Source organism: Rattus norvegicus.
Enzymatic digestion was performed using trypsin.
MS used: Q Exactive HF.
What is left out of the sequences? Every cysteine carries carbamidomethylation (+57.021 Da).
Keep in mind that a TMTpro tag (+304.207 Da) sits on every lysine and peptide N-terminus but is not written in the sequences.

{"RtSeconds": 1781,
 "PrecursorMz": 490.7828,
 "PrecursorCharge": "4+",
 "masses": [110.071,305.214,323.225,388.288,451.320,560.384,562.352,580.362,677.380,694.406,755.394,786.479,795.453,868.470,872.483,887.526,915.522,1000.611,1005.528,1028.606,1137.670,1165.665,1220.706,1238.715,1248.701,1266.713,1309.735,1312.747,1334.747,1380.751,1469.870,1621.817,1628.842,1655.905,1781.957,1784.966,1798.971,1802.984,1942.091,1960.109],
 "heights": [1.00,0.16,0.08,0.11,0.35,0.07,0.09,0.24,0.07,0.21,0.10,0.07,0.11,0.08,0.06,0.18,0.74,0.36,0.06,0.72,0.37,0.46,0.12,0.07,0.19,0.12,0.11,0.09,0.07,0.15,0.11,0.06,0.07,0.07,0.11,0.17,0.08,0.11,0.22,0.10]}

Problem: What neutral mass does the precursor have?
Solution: First m/z − 1.00728, then × 4: 1959.102 Da.

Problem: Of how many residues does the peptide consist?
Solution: It has 11 residues.

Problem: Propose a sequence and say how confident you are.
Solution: VRPEEIHTNEK
Estimated confidence: 99%

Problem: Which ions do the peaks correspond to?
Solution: 110.071 imm. H, 305.214 cleaved tag, 451.320 y1, 560.384 b2, 562.352 y2-H2O, 580.362 y2, 677.380 y3-NH3, 694.406 y3, 786.479 b4, 795.453 y4, 887.526 a5, 915.522 b5, 1000.611 a6, 1028.606 b6, 1137.670 a7, 1165.665 b7, 1238.715 a8, 1248.701 b8-H2O, 1266.713 b8, 1380.751 b9, 1960.109 precursor

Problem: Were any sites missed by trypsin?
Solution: There are none.

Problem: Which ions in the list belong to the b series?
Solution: b2, b4, b5, b6, b7, b8 and b9.

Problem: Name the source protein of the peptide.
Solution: Myotubularin-related protein 12 (Mtmr12, Q5FVM6), residues 24 to 34.

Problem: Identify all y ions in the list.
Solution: y1, y2, y3 and y4.